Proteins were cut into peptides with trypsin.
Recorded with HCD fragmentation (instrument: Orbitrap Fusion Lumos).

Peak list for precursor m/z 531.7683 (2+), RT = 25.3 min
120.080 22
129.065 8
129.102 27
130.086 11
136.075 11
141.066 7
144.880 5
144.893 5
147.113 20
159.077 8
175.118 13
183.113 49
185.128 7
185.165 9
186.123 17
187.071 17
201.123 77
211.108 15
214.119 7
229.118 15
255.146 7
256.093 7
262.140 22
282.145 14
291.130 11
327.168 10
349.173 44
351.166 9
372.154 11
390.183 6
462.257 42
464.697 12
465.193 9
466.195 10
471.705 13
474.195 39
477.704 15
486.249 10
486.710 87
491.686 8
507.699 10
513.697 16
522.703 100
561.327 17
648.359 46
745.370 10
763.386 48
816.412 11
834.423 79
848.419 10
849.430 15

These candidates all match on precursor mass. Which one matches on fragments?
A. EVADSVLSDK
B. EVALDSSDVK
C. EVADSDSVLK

(A)
Matched b and y ion counts: 9 for A, 4 for B and 6 for C.

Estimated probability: 99%
Ions assigned: {"129.102": "y1-H2O", "130.086": "y1-NH3", "147.113": "y1", "159.077": "internal AD-CO", "187.071": "internal AD", "201.123": "a2", "211.108": "b2-H2O", "229.118": "b2", "262.140": "y2", "282.145": "b3-H2O", "349.173": "y3", "462.257": "y4", "561.327": "y5", "648.359": "y6", "745.370": "y7-H2O", "763.386": "y7", "816.412": "y8-H2O", "834.423": "y8"}